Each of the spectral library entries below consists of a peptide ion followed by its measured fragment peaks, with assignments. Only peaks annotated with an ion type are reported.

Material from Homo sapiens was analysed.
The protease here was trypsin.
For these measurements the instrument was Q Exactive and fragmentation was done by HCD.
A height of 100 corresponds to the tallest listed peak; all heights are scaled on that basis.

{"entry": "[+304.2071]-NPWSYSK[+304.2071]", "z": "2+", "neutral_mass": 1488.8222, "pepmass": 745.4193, "mass_to_charge": [136.08,159.09,256.14,284.14,305.21,371.17,391.26,419.26,451.32,516.31,538.35,674.39,701.42,702.38,788.45,789.42,1071.58], "rel": [23,12,10,15,51,10,28,100,47,11,37,16,22,12,34,13,35], "assignment": ["Imm-Y","Imm-W","PW-CO internal","PW internal","whole tag","PWS internal","a1+","b1+","y1+","b2+","y2+","a3+","y3+","b3+","y4+","b4+","y6+"]}
Confidence: 0.99

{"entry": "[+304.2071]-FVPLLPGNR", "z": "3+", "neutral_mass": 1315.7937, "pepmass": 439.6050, "mass_to_charge": [112.09,120.08,155.08,158.09,172.07,175.12,183.15,211.14,222.12,269.12,272.14,289.16,305.21,329.16,346.18,424.29,425.23,426.21,443.24,452.28,523.36,551.35,556.32,648.40,669.40,733.49,761.49,766.46], "rel": [5,3,7,6,2,20,18,12,13,11,7,3,12,6,22,25,3,17,93,84,15,100,15,4,6,8,12,6], "assignment": ["Imm-R-NH3","Imm-F","PG internal","y1-NH3+","GN internal","y1+","PL-CO internal","PL internal","y4++","PGN internal","y2-NH3+","y2+","whole tag","y3-NH3+","y3+","a1+","y4-H2O+","y4-NH3+","y4+","b1+","a2+","b2+","y5+","b3+","y6+","a4+","b4+","y7+"]}
Confidence: 0.99

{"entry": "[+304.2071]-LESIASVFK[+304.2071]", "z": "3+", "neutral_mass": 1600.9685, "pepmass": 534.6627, "mass_to_charge": [120.08,305.21,390.30,418.30,451.32,547.34,598.39,606.38,616.36,634.37,719.46,729.45,747.46,784.49,818.49,887.52,905.52], "rel": [44,15,8,31,70,35,76,8,45,100,9,10,28,7,16,29,7], "assignment": ["Imm-F","whole tag","a1+","b1+","y1+","b2+","y2+","a3+","b3-H2O+","b3+","a4+","b4-H2O+","b4+","y4+","b5+","b6-H2O+","b6+"]}
Confidence: 0.99